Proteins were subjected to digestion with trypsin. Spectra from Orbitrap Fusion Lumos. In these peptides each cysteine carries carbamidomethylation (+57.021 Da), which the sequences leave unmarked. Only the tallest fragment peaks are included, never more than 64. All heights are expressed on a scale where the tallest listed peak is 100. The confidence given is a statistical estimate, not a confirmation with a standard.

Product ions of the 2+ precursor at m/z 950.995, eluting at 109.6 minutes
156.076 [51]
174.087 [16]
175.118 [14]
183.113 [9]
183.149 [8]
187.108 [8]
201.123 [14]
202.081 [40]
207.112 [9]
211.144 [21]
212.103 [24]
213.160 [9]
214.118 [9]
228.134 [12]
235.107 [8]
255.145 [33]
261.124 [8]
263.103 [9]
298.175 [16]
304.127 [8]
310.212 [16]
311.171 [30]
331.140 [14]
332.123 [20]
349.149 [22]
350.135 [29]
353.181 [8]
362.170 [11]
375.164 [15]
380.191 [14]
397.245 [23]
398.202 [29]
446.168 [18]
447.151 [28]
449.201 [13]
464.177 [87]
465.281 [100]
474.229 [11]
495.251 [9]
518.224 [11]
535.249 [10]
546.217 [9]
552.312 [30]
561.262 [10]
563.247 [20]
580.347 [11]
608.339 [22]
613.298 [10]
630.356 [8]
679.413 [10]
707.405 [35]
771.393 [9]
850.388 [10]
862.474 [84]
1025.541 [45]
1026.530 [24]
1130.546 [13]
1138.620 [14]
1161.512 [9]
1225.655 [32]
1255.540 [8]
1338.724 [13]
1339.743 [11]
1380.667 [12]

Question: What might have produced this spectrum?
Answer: NSFDVLSIYPNVSPLVH - 99%

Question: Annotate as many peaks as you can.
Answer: y_1 at 156.076 | a_2 at 174.087 | int(LS-18) at 183.113 | int(PL-28) at 183.149 | int(VS) at 187.108 | int(LS) at 201.123 | b_2 at 202.081 | int(SF-28) at 207.112 | int(PL) at 211.144 | int(PN) at 212.103 | int(VL) at 213.160 | int(NV) at 214.118 | int(SF) at 235.107 | y_2 at 255.145 | int(YP) at 261.124 | int(FD) at 263.103 | int(SPL) at 298.175 | int(PLV) at 310.212 | int(PNV) at 311.171 | b_3-18 at 331.140 | b_3-17 at 332.123 | b_3 at 349.149 | int(SFD) at 350.135 | int(FDV) at 362.170 | int(YPN) at 375.164 | int(VSPL) at 397.245 | int(PNVS) at 398.202 | b_4-18 at 446.168 | b_4-17 at 447.151 | int(SFDV) at 449.201 | b_4 at 464.177 | y_4 at 465.281 | int(YPNV) at 474.229 | int(PNVSP) at 495.251 | a_5 at 535.249 | b_5-17 at 546.217 | y_5 at 552.312 | b_5 at 563.247 | int(PNVSPL) at 608.339 | y_8 at 862.474 | y_9 at 1025.541 | y_10 at 1138.620 | y_11 at 1225.655

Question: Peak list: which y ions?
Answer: y1, y2, y4, y5, y8, y9, y10 and y11.

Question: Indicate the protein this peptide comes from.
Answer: MD-2-related lipid-recognition domain-containing protein (g.9919, A0A1B6GY04, Cuerna arida), residues 121 to 137.

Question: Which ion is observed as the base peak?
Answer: At m/z 465.281: y_4, corresponding to the last 4 residues (PLVH), charge 1+.